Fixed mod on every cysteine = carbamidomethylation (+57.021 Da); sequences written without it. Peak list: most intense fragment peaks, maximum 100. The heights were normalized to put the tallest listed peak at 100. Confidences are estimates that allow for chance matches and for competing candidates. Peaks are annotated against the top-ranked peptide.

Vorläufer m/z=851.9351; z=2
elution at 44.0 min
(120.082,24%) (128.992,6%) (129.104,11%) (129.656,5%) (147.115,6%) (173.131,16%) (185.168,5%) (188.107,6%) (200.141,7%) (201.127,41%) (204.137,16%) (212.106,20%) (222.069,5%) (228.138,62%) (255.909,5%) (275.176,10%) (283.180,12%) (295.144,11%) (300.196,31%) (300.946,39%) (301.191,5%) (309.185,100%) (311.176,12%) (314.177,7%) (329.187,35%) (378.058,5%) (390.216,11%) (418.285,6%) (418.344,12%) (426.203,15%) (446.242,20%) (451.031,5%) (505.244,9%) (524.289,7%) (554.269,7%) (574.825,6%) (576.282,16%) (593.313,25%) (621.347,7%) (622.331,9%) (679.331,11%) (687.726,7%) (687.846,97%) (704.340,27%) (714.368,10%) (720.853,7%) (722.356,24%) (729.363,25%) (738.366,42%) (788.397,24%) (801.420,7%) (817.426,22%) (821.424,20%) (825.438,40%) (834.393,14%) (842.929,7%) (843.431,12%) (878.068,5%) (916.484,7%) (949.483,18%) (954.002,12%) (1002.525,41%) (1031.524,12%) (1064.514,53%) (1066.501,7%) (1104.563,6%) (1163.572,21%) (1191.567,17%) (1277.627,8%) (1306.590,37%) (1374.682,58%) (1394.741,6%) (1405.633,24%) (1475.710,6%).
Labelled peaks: 120.082 imm F, 129.104 y1-H2O+, 147.115 y1+, 200.141 a2+, 204.137 y2+, 212.106 internal PN, 228.138 b2+, 275.176 y3+, 301.191 a3+, 311.176 b3-H2O+, 329.187 b3+, 426.203 internal PNVD, 446.242 y5+, 576.282 y6-NH3+, 593.313 y6+, 621.347 b6-H2O+, 622.331 b6-NH3+, 679.331 y13-NH3++, 687.846 y13++, 704.340 y7-H2O+, 722.356 y7+, 729.363 y14-H2O++, 738.366 y14++, 821.424 y8+, 842.929 p-H2O++, 843.431 p-NH3++, 949.483 y9+, 1064.514 y10+, 1163.572 y11+, 1277.627 y12+, 1374.682 y13+, 1475.710 y14+
Possible sequences: {"LNTPNVDQVEFGNAGK": "99%"}
PTMs: none; Elemental formula: C73H115N21O26; Calculated monoisotopic mass: 1701.8322 Da; Mass error: +13.8 ppm; Matched intensity: 52%; Neutral mass: 1701.856 Da; Stretches of unproven order: L1-N2, G12-N13
Probable second peptide in the scan: SIVVDCDVIQADGGTR/2 at m/z 852.93, with 201.127 b2+, 300.196 b3+, 390.216 y4+, 505.244 y5+, 817.426 y8+, 1031.524 y10+, 1306.590 y12+

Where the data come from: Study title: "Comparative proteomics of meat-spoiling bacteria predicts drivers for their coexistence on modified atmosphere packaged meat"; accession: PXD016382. Sample conditions: material: bacterial cells; medium: meat simulation medium; time: exponential growth phase. Protease: trypsin. The spectra come from Q Exactive HF-X, and fragmentation was by HCD.